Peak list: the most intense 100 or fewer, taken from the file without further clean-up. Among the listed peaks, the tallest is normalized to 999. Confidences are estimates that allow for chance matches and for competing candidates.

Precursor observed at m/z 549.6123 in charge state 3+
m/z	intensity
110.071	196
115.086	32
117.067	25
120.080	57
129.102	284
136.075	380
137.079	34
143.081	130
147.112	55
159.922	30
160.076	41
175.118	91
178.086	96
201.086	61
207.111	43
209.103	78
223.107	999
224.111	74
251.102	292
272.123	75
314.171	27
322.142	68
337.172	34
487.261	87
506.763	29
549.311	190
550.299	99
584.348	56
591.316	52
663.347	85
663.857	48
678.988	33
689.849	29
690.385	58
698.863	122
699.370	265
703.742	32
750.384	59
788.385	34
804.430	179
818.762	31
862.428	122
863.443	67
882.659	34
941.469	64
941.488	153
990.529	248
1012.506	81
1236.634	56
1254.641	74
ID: SYAAEIAHNVSSKNR
Match confidence: 0.99
PTMs: none
Elemental formula: C69H111N23O24
Mass error: -1.3 ppm
Intensity explained: 61%
Backbone bonds with an ion: 9 of 14
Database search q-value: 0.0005
Fragment matches: {"110.07": "imm. H", "115.09": "int. AA-28", "136.08": "imm. Y", "137.08": "imm. Y isotope", "143.08": "int. AA", "175.12": "y1", "201.09": "int. AE", "209.10": "int. AH", "223.11": "a2", "224.11": "a2 isotope", "251.10": "b2", "272.12": "int. AAE", "314.17": "int. AEI", "322.14": "b3", "487.26": "y4-17", "506.76": "y9^2", "591.32": "y5", "663.35": "y12^2", "690.39": "y6", "698.86": "y13^2", "804.43": "y7", "941.49": "y8", "1236.63": "y11-18", "1254.64": "y11"}

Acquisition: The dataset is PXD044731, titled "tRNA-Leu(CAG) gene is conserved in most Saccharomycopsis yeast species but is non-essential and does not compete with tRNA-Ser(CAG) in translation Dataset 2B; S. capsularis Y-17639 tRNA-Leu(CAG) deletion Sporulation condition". Sample organism: Saccharomycopsis capsularis. Sample conditions: strain: NRRL Y-17639; genotype: tRNA-Leu(CAG) deletion; material: cells; treatment: sporulation condition; medium: YM agar; time: 24 days at 25 °C. Proteins were proteolysed with trypsin. MS used: Q Exactive. The peak lists were processed by MaxQuant, which moves fragments of known charge to their 1+ m/z.